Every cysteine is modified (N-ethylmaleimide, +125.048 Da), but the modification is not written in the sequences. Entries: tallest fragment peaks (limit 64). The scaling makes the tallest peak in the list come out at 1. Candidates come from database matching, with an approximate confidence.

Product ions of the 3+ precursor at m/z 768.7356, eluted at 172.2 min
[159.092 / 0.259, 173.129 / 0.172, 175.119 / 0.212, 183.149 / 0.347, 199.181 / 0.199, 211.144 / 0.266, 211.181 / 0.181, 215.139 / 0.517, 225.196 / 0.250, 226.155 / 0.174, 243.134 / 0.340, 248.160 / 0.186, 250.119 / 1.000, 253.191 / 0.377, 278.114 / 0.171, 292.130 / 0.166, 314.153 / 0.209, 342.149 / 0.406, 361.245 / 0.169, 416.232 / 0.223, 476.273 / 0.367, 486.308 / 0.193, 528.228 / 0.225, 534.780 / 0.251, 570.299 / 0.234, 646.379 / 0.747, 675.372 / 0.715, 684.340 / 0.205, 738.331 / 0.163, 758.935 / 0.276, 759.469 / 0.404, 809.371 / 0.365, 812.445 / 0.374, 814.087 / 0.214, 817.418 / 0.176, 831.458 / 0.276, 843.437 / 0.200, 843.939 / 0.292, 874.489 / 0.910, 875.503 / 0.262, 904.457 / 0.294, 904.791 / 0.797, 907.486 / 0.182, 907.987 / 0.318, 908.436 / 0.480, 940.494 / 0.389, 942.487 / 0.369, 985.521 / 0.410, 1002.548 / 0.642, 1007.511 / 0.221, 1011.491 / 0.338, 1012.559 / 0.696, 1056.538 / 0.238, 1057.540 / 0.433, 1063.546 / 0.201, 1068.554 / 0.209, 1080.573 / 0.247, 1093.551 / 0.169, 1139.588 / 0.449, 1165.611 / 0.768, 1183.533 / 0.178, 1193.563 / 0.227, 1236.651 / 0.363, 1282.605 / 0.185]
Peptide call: KPPQM[Oxidation]TIQQAYQDLGIDLTK
Certainty: 0.99
Calculated mass: 2303.1831 Da; Precursor error: +0.8 ppm; Share of listed intensity explained: 32%; Order not shown by the fragments: K1-P2, P3-Q8, G15-I16, T19-K20
Annotation: 874.489 y8; 1165.611 y10; 646.379 y6; 1002.548 y9; 1139.588 b10; 985.521 y9-NH3; 759.469 y7; 940.494 b8; 476.273 y4; 1236.651 y11; 534.780 b9++; 570.299 b10++; 1068.554 b9; 684.340 int(PPQM[Oxidation]TI); 248.160 y2; 226.155 b2; 361.245 y3

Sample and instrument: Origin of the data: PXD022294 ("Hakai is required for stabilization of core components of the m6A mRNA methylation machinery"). Organism(s): Drosophila melanogaster. Cleavage enzyme: trypsin. The fragmentation method was HCD, and the measurements were made on Q Exactive Plus.